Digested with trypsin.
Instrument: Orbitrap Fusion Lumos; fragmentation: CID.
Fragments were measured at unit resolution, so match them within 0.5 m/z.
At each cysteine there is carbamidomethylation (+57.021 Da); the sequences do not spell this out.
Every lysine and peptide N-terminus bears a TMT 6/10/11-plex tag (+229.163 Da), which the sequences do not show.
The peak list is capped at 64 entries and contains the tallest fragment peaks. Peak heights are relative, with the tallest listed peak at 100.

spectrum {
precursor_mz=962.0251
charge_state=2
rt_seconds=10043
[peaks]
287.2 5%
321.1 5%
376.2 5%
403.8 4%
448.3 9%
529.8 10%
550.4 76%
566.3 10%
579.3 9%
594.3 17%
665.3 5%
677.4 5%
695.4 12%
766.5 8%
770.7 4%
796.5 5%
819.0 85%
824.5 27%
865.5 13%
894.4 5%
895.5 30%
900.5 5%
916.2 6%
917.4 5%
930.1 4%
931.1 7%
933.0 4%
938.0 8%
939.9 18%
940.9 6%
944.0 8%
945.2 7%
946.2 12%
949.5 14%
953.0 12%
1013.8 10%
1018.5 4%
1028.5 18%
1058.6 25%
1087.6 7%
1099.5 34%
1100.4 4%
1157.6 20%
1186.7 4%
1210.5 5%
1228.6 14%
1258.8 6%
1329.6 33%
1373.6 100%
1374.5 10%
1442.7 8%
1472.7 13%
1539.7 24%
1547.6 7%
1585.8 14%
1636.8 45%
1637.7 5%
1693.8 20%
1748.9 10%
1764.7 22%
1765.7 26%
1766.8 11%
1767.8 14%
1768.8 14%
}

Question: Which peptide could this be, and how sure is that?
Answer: GPPITEAYVTDVLYR (99%)

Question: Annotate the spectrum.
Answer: 1373.6 -> b(11) | 819.0 -> y(14)^2 | 550.4 -> y(4) or y(9)^2 | 1636.8 -> y(14) | 1099.5 -> y(9) | 1329.6 -> y(11) | 895.5 -> b(7) | 824.5 -> b(6) | 1058.6 -> b(8) | 1539.7 -> y(13) | 1157.6 -> b(9) | 1028.5 -> y(8) | 594.3 -> b(4) | 1228.6 -> y(10) | 1585.8 -> b(13) | 865.5 -> y(7) | 1472.7 -> b(12) | 695.4 -> b(5) | 953.0 -> parent-H2O^2 | 1748.9 -> b(14) | 566.3 -> a(4) | 1374.5 -> b(11)+i | 766.5 -> y(6) | 1442.7 -> y(12) | 1258.8 -> b(10) | 287.2 -> b(1) | 677.4 -> b(5)-H2O | 1210.5 -> y(10)-H2O | 665.3 -> y(5) | 1637.7 -> y(14)+i | 796.5 -> a(6) | 321.1 -> y(2)-NH3 | 1100.4 -> y(9)+i

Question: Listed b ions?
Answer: b1, b4, b5, b6, b7, b8, b9, b10, b11, b12, b13 and b14.

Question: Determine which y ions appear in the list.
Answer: y5, y6, y7, y8, y9, y10, y11, y12, y13 and y14.

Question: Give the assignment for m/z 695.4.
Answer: m/z 695.4 is identified as b(5), representing the first 5 residues (GPPIT), charge 1+.

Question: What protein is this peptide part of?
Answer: Serine/threonine-protein kinase SMG1 (SMG1, Q96Q15), residues 421 to 435.